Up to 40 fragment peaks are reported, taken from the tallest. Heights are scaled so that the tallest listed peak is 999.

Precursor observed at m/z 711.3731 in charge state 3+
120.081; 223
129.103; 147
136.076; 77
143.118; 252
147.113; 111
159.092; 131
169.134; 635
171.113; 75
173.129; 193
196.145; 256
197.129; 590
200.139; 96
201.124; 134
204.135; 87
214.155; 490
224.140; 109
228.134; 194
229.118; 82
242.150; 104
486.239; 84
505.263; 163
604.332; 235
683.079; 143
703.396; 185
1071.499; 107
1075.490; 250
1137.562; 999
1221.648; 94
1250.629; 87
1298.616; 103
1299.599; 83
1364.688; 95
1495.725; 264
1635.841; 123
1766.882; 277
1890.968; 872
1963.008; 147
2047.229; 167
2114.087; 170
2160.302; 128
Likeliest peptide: QLPWREYDIDIVVEATGK
Estimated confidence: fairly high
Elemental formula: C97H150N24O30; Precursor mass error: +1.2 ppm; Explained intensity: 34%; Taxon: Bacillus subtilis
Fragment matches:
* 147.11 = y1
* 204.14 = y2
* 505.26 = y5
* 604.33 = y6
* 703.40 = y7
* 1890.97 = y16
* 242.15 = b2
* 129.10 = y1-H2O
* 224.14 = b2-H2O
* 1071.50 = b8-NH3
* 1298.62 = b10-H2O
* 1299.60 = b10-NH3
* 214.16 = a2
* 136.08 = Y immonium
* 159.09 = W immonium

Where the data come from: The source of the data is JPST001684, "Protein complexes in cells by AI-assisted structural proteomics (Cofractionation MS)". Organism(s): Bacillus subtilis subsp. subtilis str. 168. The sample: strain: 168. The protease used was trypsin. Acquisition was done on Q Exactive.